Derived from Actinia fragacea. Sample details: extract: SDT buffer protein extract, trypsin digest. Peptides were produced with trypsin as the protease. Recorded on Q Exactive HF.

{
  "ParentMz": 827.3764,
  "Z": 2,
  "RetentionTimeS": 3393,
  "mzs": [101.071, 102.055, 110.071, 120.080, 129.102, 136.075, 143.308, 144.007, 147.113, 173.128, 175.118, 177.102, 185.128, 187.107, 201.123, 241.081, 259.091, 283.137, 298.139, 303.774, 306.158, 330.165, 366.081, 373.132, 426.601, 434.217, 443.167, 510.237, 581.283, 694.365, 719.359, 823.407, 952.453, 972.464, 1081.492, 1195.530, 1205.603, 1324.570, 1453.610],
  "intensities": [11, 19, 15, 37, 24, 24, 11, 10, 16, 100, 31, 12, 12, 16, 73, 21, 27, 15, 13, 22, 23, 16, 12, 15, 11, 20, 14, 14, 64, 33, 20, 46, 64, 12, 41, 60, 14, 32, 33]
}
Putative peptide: SLEENEEEIFQMR
How sure: 99%
Modified residues: none
Monoisotopic mass: 1652.7352 Da
Precursor mass error: +1.8 ppm
Matched intensity: 73%
Protein match: Ran-specific GTPase-activating protein-like (LOC116296877, A0A6P8HZZ7)
Location: 30-42
Measured neutral mass: 1652.738 Da
Ion assignments:
a2: 173.128
b2: 201.123
y4: 581.283
y7: 952.453
y9: 1195.530
y6: 823.407
y8: 1081.492
imm(F): 120.080
y5: 694.365
y11: 1453.610
y10: 1324.570
y1: 175.118
internal EE: 259.091
y2: 306.158
internal EE-18: 241.081
y3: 434.217
imm(E): 102.055
b3: 330.165
internal EEN: 373.132
imm(Q): 101.071